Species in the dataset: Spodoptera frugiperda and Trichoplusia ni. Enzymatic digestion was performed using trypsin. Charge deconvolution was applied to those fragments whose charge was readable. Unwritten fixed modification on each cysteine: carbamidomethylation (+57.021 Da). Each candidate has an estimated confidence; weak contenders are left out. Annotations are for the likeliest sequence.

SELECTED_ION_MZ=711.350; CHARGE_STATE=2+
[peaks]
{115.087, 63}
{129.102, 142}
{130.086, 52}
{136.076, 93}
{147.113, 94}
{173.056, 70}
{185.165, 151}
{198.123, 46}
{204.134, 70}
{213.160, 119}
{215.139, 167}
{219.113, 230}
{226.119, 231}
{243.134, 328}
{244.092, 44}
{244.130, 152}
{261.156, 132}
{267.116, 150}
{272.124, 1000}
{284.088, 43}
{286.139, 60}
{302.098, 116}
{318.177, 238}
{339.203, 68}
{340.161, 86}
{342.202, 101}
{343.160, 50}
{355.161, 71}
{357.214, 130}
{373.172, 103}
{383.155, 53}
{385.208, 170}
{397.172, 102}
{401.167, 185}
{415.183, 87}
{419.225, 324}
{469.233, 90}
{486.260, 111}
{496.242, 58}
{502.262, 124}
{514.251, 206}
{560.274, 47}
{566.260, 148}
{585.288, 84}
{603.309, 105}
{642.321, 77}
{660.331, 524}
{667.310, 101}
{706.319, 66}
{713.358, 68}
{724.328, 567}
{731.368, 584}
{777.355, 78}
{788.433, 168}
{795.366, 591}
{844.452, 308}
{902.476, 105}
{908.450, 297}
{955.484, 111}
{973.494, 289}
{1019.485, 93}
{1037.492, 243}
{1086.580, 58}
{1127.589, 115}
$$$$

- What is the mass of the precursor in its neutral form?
  1420.685 Da, where the mass equals 2 times (m/z − 1.00728).

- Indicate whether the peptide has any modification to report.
  Yes, record oxidation on M10.

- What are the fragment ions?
  y1-H2O 129.10 | y1-NH3 130.09 | y1 147.11 | b2 173.06 | internal-VI-CO 185.17 | y2 204.13 | internal-VI 213.16 | internal-IE-CO 215.14 | internal-IE 243.13 | a3 244.13 | y3 261.16 | b3 272.12 | y4 318.18 | internal-VIE 342.20 | a4 357.21 | b4 385.21 | y5 419.23 | b5-H2O 496.24 | y6-CH4SO 502.26 | b5 514.25 | y6 566.26 | y7-CH4SO 603.31 | y8-CH4SO 660.33 | y7 667.31 | y8-H2O 706.32 | y8 724.33 | y9-CH4SO 731.37 | y9-H2O 777.36 | y9 795.37 | y10-CH4SO 844.45 | y10 908.45 | y11-CH4SO 973.49 | y11-H2O 1019.49 | y11 1037.49 | y12-CH4SO 1086.58

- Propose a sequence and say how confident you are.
  GDVIEIAGTM(+15.99)TGGGK, 99%

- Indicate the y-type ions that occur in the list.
  y1, y2, y3, y4, y5, y6, y7, y8, y9, y10 and y11.

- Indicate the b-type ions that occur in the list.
  b2, b3, b4 and b5.

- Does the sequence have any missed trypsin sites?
  No site was missed.